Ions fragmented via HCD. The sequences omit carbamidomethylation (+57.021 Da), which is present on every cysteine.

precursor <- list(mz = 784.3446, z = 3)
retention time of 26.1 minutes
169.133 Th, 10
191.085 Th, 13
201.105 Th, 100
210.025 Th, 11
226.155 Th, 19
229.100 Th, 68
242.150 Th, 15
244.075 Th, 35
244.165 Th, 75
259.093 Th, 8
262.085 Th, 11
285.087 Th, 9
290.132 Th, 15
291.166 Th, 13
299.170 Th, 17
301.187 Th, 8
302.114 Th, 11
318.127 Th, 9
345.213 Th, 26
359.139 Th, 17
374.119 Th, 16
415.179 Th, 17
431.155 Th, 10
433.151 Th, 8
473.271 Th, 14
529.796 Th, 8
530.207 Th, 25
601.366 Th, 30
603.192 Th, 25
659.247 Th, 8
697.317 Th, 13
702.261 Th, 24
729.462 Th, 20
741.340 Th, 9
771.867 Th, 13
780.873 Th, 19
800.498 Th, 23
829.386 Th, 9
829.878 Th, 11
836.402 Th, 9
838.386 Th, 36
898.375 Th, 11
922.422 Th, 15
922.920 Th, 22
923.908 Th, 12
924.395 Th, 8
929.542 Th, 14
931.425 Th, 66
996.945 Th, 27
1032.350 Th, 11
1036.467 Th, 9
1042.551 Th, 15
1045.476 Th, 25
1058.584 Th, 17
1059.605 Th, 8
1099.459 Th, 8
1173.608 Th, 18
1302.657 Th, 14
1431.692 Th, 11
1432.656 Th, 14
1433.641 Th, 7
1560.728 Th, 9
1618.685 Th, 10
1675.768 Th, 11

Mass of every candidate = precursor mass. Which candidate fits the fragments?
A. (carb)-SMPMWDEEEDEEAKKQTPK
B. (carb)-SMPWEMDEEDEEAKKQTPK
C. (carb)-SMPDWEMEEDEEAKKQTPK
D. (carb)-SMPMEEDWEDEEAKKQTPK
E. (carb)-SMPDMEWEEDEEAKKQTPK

Answer: A
Matches among the b and y ions: 22 for A, 17 for B, 17 for C, 17 for D and 17 for E.

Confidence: 99%
Interpreted peaks: 201.105 is internal MP-28, 244.165 is y2, 229.100 is internal MP, 931.425 is y15^2, 838.386 is y14^2, 244.075 is b2-18, 601.366 is y5, 996.945 is y16^2, 345.213 is y3, 530.207 is internal PMWD, 1045.476 is y17^2, 800.498 is y7, 922.920 is y15-17^2, 729.462 is y6, 226.155 is y2-18, 780.873 is y13^2, 1173.608 is y10, 415.179 is internal PMW, 1058.584 is y9, 359.139 is b3, 374.119 is internal DEE, 922.422 is y15-18^2, 290.132 is internal MW-28, 473.271 is y4, 1302.657 is y11, 929.542 is y8, 771.867 is y13-18^2, 697.317 is y17^3, 1431.692 is y12, 302.114 is internal WD, 262.085 is b2, 829.878 is y14-17^2, 1675.768 is y14, 431.155 is internal WDE, 829.386 is y14-18^2, 1036.467 is y17-18^2, 318.127 is internal MW, 1560.728 is y13, 529.796 is y9^2, 259.093 is internal EE, 659.247 is internal PMWDE, 433.151 is internal MWD, 301.187 is y5^2